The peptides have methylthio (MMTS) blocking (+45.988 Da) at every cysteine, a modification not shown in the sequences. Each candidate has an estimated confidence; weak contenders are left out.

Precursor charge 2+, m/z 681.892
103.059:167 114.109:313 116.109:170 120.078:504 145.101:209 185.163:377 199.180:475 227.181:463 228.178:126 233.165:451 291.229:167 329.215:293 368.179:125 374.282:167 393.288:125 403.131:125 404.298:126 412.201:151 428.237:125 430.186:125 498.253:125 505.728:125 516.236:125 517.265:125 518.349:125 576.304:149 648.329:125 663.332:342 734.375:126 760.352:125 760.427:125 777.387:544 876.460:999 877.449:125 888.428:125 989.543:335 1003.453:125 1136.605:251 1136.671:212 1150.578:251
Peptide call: ILFIVNSAGSVSR - confident, 99%
Modified residues: none | Formula: C61H103N17O18 | Intensity explained: 46% | Cleavages seen: 6 of 12 | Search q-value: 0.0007 | Source protein: Fibronectin type III-like domain-containing protein (COLO4_20868, A0A1R3IWC7) | Residues: 86-98
Peak identities:
- y9, 876.460
- y8, 777.387
- imm. F, 120.078
- a2, 199.180
- b2, 227.181
- y7, 663.332
- y10, 989.543
- y11, 1136.605
- y6, 576.304
- y8-NH3, 760.352
- y9 M+1, 877.449

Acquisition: The sample was taken from Corchorus olitorius. Sample details: run type: fraction series; material: seedling extracellular matrix; extract: CaCl2-extracted cell wall proteins; itraq mix: uninfected control (114), Macrophomina phaseolina infected 24 h (115), 48 h (116), 96 h (117); fraction: SCX fraction 8. The protease here was trypsin. Instrument: TripleTOF 6600.